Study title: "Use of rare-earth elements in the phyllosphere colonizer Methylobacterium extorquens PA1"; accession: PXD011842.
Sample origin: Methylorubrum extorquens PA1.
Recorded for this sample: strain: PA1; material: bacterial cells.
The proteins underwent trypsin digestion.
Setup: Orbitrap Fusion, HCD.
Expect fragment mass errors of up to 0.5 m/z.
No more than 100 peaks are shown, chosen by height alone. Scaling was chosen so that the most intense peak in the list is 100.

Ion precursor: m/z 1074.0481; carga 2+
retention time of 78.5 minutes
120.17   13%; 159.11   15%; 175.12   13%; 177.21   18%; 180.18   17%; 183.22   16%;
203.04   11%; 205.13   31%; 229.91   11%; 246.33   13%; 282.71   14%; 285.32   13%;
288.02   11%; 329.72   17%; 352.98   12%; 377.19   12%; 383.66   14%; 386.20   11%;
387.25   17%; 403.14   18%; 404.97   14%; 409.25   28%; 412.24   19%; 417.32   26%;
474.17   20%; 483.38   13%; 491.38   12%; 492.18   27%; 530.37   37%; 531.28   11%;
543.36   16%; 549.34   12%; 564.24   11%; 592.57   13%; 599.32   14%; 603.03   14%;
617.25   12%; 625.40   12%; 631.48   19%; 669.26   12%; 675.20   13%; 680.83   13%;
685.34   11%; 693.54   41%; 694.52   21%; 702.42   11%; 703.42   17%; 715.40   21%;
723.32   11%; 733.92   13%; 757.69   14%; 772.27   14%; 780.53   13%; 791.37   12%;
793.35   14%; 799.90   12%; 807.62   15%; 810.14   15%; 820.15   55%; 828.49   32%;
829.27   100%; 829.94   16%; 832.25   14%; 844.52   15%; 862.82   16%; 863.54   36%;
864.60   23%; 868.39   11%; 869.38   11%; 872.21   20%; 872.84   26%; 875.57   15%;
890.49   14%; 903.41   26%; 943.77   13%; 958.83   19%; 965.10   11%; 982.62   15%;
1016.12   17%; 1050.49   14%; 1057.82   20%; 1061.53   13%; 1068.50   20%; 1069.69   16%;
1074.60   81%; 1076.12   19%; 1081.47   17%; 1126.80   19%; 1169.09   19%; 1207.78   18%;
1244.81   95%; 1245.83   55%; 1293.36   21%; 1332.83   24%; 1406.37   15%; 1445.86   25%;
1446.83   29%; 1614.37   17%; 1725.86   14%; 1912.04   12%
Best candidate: GFEASPLGGSPQGVAVYLNGAR [0.99]
Calculated mass: 2146.0807 Da
Precursor error: +0.4 ppm
Cleavages seen: 11 of 21
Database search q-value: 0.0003
Peak annotations:
- 1244.81: y12
- 1245.83: y12 isotope
- 693.54: y6
- 530.37: y5
- 863.54: y8
- 828.49: y17^2
- 205.13: b2
- 492.18: b5
- 417.32: y4
- 903.41: b10
- 1445.86: y15
- 864.60: y8 isotope
- 694.52: y6 isotope
- 872.21: y18^2
- 474.17: b5-H2O
- 177.21: a2
- 387.25: b4-H2O
- 875.57: a10
- 982.62: b11-H2O
- 120.17: imm F
- 246.33: y2
- 175.12: y1
- 285.32: y3-H2O
- 377.19: a4
- 531.28: y5 isotope
- 702.42: b7